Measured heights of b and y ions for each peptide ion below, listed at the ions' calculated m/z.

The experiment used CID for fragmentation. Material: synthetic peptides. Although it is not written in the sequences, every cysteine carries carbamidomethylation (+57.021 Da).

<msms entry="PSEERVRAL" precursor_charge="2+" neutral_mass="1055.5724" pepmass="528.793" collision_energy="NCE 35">
<mz_array>185.092 203.139 300.143 307.708 314.135 349.677 359.240 372.230 427.728 436.751 443.177 458.309 463.246 480.267 599.278 614.410 698.347 743.452 854.448 872.495 925.485 959.527</mz_array>
<intensity_array>6 3 2 29 6 1 9 100 75 26 12 21 45 15 7 14 5 2 1 2 6 1</intensity_array>
<ion>"b2+" "y2+" "b5++" "y5++" "b3+" "b6++" "y3+" "y6++" "b7++" "y7++" "b4+" "y4+" "b8++" "y8++" "b5+" "y5+" "b6+" "y6+" "b7+" "y7+" "b8+" "y8+"</ion>
</msms>

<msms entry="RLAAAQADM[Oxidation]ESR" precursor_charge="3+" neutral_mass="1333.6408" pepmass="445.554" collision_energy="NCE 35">
<mz_array>171.118 175.119 206.637 242.156 262.151 269.618 270.192 306.185 327.132 341.703 362.650 391.194 399.217 412.267 426.679 462.198 472.735 483.304 497.717 533.235 537.256 538.229 580.772 611.362 653.256 682.399 724.293 797.426 852.352</mz_array>
<intensity_array>1 6 1 15 15 8 3 96 41 100 68 29 30 39 35 5 25 78 1 1 19 35 16 57 82 15 87 5 2</intensity_array>
<ion>"b3++" "y1+" "b4++" "b5++" "y2+" "y4++" "b2+" "b6++" "y5++" "b7++" "y6++" "y3+" "b8++" "b4+" "y7++" "y8++" "b9++" "b5+" "y9++" "y10++" "b10++" "y4+" "b11++" "b6+" "y5+" "b7+" "y6+" "b8+" "y7+"</ion>
</msms>

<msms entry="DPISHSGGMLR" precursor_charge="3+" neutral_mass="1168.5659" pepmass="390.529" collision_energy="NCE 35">
<mz_array>175.119 210.125 213.087 238.636 275.635 288.203 310.663 319.151 326.171 347.661 376.172 379.192 419.243 422.708 476.265 527.777 533.286 550.262 620.318 637.294 694.315 751.337 757.377 844.409 882.377</mz_array>
<intensity_array>3 2 19 2 5 14 7 3 14 2 1 100 4 70 6 11 9 3 8 1 1 1 1 1 1</intensity_array>
<ion>"y1+" "y3++" "b2+" "y4++" "b5++" "y2+" "y6++" "b6++" "b3+" "b7++" "b8++" "y7++" "y3+" "y8++" "y4+" "y10++" "y5+" "b5+" "y6+" "b6+" "b7+" "b8+" "y7+" "y8+" "b9+"</ion>
</msms>

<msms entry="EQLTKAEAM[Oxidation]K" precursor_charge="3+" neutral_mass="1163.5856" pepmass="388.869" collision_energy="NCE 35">
<mz_array>147.113 183.096 247.618 258.108 283.136 294.148 336.190 347.184 365.185 371.193 397.707 436.230 454.250 472.240 494.228 509.747 518.279 565.265 600.335 671.372 693.360 794.408</mz_array>
<intensity_array>1 1 1 1 6 1 1 50 12 5 93 3 100 1 12 1 1 8 1 1 1 1</intensity_array>
<ion>"y1+" "y3++" "y4++" "b2+" "y5++" "y2+" "b6++" "y6++" "y3+" "b3+" "y7++" "b8++" "y8++" "b4+" "y4+" "b9++" "y9++" "y5+" "b5+" "b6+" "y6+" "y7+"</ion>
</msms>

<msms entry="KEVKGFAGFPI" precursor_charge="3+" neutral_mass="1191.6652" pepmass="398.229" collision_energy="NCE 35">
<mz_array>132.102 229.155 243.158 258.145 345.203 357.213 376.223 409.232 418.737 433.245 468.271 482.766 485.308 504.282 531.293 542.330 651.350 689.398 708.372 760.435 817.457 836.466 964.525</mz_array>
<intensity_array>2 15 1 1 1 4 2 1 1 1 1 100 1 1 51 1 1 1 1 1 1 1 1</intensity_array>
<ion>"y1+" "y2+" "b4++" "b2+" "b6++" "b3+" "y3+" "b8++" "y8++" "y4+" "y9++" "b9++" "b4+" "y5+" "b10++" "b5+" "y6+" "b6+" "y7+" "b7+" "b8+" "y8+" "b9+"</ion>
</msms>

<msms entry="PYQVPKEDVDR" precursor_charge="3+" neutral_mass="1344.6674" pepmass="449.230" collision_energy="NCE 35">
<mz_array>175.119 195.111 252.624 261.123 290.146 317.146 357.203 381.193 389.182 389.214 421.724 429.719 479.237 479.254 488.250 504.241 528.772 543.283 585.303 586.285 624.815 633.284 713.398 761.379 842.441 858.432 957.468 957.500</mz_array>
<intensity_array>11 1 1 17 5 1 1 5 36 36 6 41 36 36 14 17 1 62 6 10 100 21 2 2 1 23 2 2</intensity_array>
<ion>"y1+" "y3++" "y4++" "b2+" "y2+" "y5++" "b6++" "y6++" "b3+" "y3+" "b7++" "y7++" "b8++" "y8++" "b4+" "y4+" "b9++" "y9++" "b5+" "b10++" "y10++" "y5+" "b6+" "y6+" "b7+" "y7+" "b8+" "y8+"</ion>
</msms>

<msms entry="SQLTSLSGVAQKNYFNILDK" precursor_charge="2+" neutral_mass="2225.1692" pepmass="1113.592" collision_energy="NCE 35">
<mz_array>329.182 375.224 430.230 488.308 517.262 602.351 630.346 657.854 677.362 717.378 739.386 749.419 755.407 774.399 798.923 855.465 869.942 873.468 898.981 912.483 926.484 944.505 949.505 983.026 1006.047 1026.526 1040.539 1072.563 1154.620 1200.658 1282.679 1314.701 1353.716 1452.785 1477.765 1509.806 1596.838 1624.833 1709.922 1738.876 1796.954 1851.960 1898.002 1965.044</mz_array>
<intensity_array>1 18 5 10 6 22 9 8 4 11 6 24 9 11 7 32 8 14 17 34 32 16 43 23 21 53 27 29 34 8 33 16 100 19 25 58 60 23 11 12 9 24 7 11</intensity_array>
<ion>"b3+" "y3+" "b4+" "y4+" "b5+" "y5+" "b6+" "b13++" "y11++" "b7+" "b14++" "y6+" "y13++" "b8+" "y14++" "y15++" "b16++" "b9+" "y16++" "y7+" "b17++" "b10+" "y17++" "b18++" "y18++" "y8+" "b19++" "b11+" "y9+" "b12+" "y10+" "b13+" "y11+" "y12+" "b14+" "y13+" "y14+" "b15+" "y15+" "b16+" "y16+" "b17+" "y17+" "b18+"</ion>
</msms>

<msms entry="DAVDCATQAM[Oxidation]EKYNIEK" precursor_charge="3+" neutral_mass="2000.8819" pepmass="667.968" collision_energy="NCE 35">
<mz_array>187.071 195.123 252.145 276.155 286.140 389.239 401.167 462.245 503.282 535.763 561.197 571.282 632.234 635.311 668.779 685.835 721.353 733.282 794.441 807.332 861.341 863.874 923.483 928.396 932.378 943.935 1070.519 1079.413 1141.556 1208.456 1269.614 1601.730</mz_array>
<intensity_array>1 1 1 12 39 3 15 9 8 27 20 40 55 52 1 76 100 12 11 10 43 11 1 22 8 4 2 1 1 2 1 1</intensity_array>
<ion>"b2+" "y3++" "y4++" "y2+" "b3+" "y3+" "b4+" "y7++" "y4+" "y8++" "b5+" "y9++" "b6+" "y10++" "b12++" "y11++" "y12++" "b7+" "y6+" "b14++" "b8+" "b15++" "y7+" "b16++" "b9+" "y16++" "y8+" "b10+" "y9+" "b11+" "y10+" "y13+"</ion>
</msms>

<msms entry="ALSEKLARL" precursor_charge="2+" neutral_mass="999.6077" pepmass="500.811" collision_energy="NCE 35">
<mz_array>185.128 236.666 272.160 288.203 300.713 321.695 357.213 359.240 365.235 401.203 408.751 435.264 465.293 472.324 529.298 600.419 642.382 713.419 729.462 816.494 869.520 929.578</mz_array>
<intensity_array>10 1 6 6 6 1 1 20 4 4 100 49 16 43 3 28 8 3 14 38 1 1</intensity_array>
<ion>"b2+" "y4++" "b3+" "y2+" "y5++" "b6++" "b7++" "y3+" "y6++" "b4+" "y7++" "b8++" "y8++" "y4+" "b5+" "y5+" "b6+" "b7+" "y6+" "y7+" "b8+" "y8+"</ion>
</msms>